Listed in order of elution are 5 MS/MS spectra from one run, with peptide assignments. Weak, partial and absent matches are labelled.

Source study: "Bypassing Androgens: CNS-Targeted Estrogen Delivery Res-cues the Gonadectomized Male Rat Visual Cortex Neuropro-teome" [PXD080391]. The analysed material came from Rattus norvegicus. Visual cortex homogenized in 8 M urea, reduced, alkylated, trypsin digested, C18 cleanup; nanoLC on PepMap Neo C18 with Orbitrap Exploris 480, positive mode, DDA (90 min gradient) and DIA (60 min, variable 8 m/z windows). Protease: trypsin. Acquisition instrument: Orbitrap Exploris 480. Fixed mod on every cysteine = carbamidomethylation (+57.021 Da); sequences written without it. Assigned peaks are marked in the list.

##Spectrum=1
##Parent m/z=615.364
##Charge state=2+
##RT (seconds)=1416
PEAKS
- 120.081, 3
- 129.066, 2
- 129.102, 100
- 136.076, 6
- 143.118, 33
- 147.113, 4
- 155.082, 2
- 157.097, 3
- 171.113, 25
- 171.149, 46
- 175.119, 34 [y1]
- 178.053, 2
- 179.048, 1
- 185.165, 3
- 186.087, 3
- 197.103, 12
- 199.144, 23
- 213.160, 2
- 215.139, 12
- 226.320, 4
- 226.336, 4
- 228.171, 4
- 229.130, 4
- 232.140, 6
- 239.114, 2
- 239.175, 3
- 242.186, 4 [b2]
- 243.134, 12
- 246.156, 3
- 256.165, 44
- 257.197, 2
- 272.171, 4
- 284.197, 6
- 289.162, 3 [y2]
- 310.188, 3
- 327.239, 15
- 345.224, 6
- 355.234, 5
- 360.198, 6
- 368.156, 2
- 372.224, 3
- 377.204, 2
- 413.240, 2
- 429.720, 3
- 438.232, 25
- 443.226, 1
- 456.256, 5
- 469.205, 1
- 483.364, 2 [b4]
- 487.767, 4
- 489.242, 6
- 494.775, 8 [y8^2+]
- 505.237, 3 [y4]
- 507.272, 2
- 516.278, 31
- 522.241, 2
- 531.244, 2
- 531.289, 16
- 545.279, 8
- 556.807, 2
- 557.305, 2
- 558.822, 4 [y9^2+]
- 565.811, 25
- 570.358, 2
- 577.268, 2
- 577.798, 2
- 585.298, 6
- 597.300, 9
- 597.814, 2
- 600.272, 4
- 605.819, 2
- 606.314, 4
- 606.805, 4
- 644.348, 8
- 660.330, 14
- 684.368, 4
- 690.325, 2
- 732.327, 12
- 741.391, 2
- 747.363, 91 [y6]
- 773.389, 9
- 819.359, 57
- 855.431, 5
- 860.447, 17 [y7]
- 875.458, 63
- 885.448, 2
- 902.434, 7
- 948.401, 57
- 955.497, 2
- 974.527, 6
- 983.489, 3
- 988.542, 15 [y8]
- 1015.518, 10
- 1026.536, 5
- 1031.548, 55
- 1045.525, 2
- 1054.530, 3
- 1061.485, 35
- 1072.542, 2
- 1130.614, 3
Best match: LKKLELSENR (probable)
Bond coverage: 7 of 9
Stretches of unproven order: E5-L6, S7-E8
Looks chimeric with: AVIESDQEQGR (2+), giving b2 171.113, y2 232.140, b3 284.197, y3 360.198, b4 413.240, y4 489.242, y6 732.327, y7 819.359, y8 948.401, y9 1061.485

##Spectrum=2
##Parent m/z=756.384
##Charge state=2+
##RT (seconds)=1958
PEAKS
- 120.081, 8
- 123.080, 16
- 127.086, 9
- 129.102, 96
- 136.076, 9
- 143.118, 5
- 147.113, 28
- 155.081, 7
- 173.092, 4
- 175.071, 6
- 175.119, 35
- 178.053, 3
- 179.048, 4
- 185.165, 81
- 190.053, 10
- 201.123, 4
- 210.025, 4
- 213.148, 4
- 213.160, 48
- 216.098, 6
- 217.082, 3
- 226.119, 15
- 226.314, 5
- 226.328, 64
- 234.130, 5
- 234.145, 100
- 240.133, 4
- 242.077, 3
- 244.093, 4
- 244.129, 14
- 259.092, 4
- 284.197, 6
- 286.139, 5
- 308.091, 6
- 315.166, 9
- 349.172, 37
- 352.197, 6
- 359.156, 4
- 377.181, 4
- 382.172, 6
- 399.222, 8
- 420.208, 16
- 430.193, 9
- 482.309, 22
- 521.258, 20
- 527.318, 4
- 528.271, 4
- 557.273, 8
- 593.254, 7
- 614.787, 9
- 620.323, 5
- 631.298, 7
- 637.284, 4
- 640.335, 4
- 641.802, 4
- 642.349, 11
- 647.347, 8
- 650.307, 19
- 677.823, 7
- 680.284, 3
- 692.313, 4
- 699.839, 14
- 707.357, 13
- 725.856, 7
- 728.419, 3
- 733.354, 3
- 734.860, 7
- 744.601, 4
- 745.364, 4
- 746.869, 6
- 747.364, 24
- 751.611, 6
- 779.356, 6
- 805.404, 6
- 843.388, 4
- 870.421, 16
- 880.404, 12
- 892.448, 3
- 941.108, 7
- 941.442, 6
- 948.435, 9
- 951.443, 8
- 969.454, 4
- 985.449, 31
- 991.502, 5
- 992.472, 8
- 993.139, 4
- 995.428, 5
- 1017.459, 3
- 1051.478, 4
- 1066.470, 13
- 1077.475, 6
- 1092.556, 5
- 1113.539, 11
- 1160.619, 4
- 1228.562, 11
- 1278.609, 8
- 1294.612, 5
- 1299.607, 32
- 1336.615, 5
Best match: unassigned

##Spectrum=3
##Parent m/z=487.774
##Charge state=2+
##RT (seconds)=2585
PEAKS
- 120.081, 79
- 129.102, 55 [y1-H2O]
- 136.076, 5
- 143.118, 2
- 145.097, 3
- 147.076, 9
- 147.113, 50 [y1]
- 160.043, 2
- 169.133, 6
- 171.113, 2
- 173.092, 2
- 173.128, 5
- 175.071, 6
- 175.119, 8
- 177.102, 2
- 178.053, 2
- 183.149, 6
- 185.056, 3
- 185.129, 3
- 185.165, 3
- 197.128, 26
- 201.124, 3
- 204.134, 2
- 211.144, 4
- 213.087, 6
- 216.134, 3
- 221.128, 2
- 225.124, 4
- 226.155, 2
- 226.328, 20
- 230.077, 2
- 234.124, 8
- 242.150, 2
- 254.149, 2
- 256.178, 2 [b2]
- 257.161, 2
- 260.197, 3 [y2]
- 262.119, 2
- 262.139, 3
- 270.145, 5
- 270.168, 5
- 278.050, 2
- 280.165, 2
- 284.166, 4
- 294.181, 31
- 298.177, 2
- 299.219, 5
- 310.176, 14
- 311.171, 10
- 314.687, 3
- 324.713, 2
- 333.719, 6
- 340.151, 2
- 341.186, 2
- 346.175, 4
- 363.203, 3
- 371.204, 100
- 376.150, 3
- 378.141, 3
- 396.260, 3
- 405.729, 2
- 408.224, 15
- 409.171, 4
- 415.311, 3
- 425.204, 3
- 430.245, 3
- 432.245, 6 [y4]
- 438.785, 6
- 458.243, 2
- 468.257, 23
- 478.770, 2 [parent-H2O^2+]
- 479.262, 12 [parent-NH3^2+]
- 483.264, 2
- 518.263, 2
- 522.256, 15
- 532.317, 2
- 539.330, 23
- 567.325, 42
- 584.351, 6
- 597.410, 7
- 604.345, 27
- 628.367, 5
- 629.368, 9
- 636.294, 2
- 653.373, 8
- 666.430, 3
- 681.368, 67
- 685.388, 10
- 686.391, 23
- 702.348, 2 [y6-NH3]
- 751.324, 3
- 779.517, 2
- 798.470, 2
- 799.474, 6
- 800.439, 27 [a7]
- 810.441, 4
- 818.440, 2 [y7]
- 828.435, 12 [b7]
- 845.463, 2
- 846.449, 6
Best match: RVTWGDIK (uncertain)

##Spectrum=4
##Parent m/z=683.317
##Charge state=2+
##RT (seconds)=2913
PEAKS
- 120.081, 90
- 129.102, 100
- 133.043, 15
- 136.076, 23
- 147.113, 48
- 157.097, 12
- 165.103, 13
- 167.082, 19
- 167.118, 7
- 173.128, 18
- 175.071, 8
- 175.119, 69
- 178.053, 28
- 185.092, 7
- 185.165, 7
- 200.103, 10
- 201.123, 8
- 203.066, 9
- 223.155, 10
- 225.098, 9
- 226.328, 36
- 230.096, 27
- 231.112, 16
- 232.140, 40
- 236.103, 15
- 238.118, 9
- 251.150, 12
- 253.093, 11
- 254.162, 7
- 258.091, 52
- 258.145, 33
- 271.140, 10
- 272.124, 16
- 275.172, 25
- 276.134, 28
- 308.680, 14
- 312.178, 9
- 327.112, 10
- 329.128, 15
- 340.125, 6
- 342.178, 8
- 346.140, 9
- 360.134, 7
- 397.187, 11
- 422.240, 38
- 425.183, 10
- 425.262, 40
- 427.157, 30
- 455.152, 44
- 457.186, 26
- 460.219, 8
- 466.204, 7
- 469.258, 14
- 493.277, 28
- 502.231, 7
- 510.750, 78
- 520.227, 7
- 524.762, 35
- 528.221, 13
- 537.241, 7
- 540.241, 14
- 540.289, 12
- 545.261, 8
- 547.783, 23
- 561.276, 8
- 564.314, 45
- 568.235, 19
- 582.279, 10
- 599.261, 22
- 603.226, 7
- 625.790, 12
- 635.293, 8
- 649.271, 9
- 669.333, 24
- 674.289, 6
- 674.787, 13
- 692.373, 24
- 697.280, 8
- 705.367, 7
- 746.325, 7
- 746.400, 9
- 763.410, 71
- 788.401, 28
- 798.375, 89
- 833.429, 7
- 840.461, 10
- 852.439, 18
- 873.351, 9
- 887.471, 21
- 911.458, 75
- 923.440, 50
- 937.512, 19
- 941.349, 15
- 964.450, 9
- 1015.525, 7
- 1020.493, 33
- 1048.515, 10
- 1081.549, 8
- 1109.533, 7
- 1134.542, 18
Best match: none found

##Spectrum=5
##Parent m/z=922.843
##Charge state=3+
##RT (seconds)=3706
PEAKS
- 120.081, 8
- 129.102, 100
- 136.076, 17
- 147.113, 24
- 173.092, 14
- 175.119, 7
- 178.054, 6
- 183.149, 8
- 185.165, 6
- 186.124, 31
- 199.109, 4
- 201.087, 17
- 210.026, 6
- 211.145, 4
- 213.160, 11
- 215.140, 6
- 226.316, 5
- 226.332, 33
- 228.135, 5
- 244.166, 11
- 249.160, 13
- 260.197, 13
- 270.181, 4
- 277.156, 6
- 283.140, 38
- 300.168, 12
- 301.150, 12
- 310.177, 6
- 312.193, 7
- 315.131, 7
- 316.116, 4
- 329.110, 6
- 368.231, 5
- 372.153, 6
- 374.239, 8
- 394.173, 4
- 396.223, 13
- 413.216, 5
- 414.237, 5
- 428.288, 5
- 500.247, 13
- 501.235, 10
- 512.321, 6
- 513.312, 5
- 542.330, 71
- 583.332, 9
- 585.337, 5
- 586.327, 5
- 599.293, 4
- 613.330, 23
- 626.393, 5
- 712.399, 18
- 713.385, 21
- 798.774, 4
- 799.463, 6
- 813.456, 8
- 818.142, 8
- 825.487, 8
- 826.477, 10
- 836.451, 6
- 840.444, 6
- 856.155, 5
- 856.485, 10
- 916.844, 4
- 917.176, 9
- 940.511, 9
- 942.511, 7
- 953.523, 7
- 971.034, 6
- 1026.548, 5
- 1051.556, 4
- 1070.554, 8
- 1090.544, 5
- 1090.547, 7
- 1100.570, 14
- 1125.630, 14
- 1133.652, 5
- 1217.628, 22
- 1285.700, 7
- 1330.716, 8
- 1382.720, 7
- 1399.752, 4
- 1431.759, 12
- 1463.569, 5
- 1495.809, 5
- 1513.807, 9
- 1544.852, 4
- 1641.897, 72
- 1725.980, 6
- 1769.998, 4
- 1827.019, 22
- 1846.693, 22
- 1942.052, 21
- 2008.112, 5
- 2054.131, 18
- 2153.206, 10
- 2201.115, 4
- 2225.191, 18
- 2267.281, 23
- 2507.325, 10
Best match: no peptide assigned